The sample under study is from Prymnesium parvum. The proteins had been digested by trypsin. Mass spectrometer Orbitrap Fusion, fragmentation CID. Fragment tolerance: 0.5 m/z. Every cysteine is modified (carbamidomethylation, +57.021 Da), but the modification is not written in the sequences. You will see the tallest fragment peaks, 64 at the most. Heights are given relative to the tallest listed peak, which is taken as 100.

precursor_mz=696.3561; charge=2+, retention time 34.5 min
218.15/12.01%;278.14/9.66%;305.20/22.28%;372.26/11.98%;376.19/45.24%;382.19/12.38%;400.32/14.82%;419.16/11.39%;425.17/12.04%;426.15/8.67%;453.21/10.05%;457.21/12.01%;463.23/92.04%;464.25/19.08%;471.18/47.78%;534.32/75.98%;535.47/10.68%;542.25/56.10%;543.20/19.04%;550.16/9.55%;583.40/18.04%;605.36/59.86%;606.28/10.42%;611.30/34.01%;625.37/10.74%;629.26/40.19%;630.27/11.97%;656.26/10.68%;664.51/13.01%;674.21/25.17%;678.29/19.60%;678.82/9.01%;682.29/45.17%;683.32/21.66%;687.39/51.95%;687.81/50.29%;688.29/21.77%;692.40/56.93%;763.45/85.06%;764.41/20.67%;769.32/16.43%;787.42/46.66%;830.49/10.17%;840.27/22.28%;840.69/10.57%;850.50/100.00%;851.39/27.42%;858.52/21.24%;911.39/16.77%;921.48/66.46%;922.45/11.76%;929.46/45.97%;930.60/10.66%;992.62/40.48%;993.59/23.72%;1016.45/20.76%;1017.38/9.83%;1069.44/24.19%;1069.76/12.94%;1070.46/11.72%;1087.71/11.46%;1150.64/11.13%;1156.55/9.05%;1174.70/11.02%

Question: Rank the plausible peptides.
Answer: AAVSAAASASAASASAK
Conf.: 99%

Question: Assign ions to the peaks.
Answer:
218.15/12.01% y2;278.14/9.66% ?;305.20/22.28% y3;372.26/11.98% a5;376.19/45.24% y4;382.19/12.38% b5-H2O;400.32/14.82% b5;419.16/11.39% ?;425.17/12.04% ?;426.15/8.67% ?;453.21/10.05% b6-H2O;457.21/12.01% ?;463.23/92.04% y5;464.25/19.08% y5 M+1;471.18/47.78% b6;534.32/75.98% y6;535.47/10.68% y6 M+1;542.25/56.10% b7;543.20/19.04% b7 M+1;550.16/9.55% ?;583.40/18.04% ?;605.36/59.86% y7;606.28/10.42% y7 M+1;611.30/34.01% b8-H2O;625.37/10.74% y15^2+;629.26/40.19% b8;630.27/11.97% b8 M+1;656.26/10.68% ?;664.51/13.01% ?;674.21/25.17% ?;678.29/19.60% ?;678.82/9.01% ?;682.29/45.17% ?;683.32/21.66% ?;687.39/51.95% prec-H2O^2+;687.81/50.29% ?;688.29/21.77% ?;692.40/56.93% y8;763.45/85.06% y9;764.41/20.67% y9 M+1;769.32/16.43% b10-H2O;787.42/46.66% b10;830.49/10.17% a11;840.27/22.28% ?;840.69/10.57% ?;850.50/100.00% y10;851.39/27.42% y10 M+1;858.52/21.24% b11;911.39/16.77% b12-H2O;921.48/66.46% y11;922.45/11.76% y11 M+1;929.46/45.97% b12;930.60/10.66% b12 M+1;992.62/40.48% y12;993.59/23.72% y12 M+1;1016.45/20.76% b13;1017.38/9.83% b13 M+1;1069.44/24.19% ?;1069.76/12.94% ?;1070.46/11.72% ?;1087.71/11.46% ?;1150.64/11.13% y14;1156.55/9.05% b15-H2O;1174.70/11.02% b15

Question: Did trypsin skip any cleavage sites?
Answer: None were missed.